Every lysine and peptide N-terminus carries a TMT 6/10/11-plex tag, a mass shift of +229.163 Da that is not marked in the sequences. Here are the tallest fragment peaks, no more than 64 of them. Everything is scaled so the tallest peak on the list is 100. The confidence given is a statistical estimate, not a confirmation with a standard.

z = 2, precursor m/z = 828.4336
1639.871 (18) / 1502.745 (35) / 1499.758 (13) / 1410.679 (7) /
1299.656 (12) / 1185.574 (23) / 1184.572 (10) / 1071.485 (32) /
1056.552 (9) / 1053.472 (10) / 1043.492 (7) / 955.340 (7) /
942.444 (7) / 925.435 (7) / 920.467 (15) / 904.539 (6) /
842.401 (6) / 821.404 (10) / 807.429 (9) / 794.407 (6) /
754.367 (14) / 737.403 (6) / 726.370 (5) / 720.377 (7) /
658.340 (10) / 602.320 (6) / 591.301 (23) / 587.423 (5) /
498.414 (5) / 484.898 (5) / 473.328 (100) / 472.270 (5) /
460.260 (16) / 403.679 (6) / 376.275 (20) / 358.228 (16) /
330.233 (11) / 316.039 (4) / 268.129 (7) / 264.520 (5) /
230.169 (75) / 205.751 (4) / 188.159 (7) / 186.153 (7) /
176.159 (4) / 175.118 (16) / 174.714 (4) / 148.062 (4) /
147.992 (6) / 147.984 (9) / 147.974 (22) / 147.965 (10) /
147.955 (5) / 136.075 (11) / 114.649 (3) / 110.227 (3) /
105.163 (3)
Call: QGGEGYVPTSYLR, 90%
Chemical formula: C71[13C]4H115N18[15N]O23; Bonds covered: 6 of 12; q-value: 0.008; Protein: Thyroid hormone receptor interactor 10 (TRIP10, A0A8C0Z5V5)
Fragment matches:
1639.871 (18) ? / 1502.745 (35) ? / 1499.758 (13) ? / 1410.679 (7) ? /
1299.656 (12) ? / 1185.574 (23) ? / 1184.572 (10) ? / 1071.485 (32) ? /
1056.552 (9) ? / 1053.472 (10) ? / 1043.492 (7) ? / 955.340 (7) ? /
942.444 (7) ? / 925.435 (7) ? / 920.467 (15) b7 / 904.539 (6) ? /
842.401 (6) ? / 821.404 (10) b6 / 807.429 (9) ? / 794.407 (6) ? /
754.367 (14) ? / 737.403 (6) ? / 726.370 (5) ? / 720.377 (7) ? /
658.340 (10) b5 / 602.320 (6) ? / 591.301 (23) ? / 587.423 (5) ? /
498.414 (5) ? / 484.898 (5) ? / 473.328 (100) ? / 472.270 (5) b3 /
460.260 (16) ? / 403.679 (6) ? / 376.275 (20) ? / 358.228 (16) b1 /
330.233 (11) a1 / 316.039 (4) ? / 268.129 (7) ? / 264.520 (5) ? /
230.169 (75) whole tag / 205.751 (4) ? / 188.159 (7) ? / 186.153 (7) ? /
176.159 (4) ? / 175.118 (16) y1 / 174.714 (4) ? / 148.062 (4) ? /
147.992 (6) ? / 147.984 (9) ? / 147.974 (22) ? / 147.965 (10) ? /
147.955 (5) ? / 136.075 (11) immonium Y / 114.649 (3) ? / 110.227 (3) ? /
105.163 (3) ?

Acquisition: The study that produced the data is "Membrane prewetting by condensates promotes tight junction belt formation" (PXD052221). Sample source (organism): Canis lupus familiaris. Sample details: strain: MDCK-II. Proteins were subjected to digestion with trypsin. MS instrument: Orbitrap Fusion Lumos.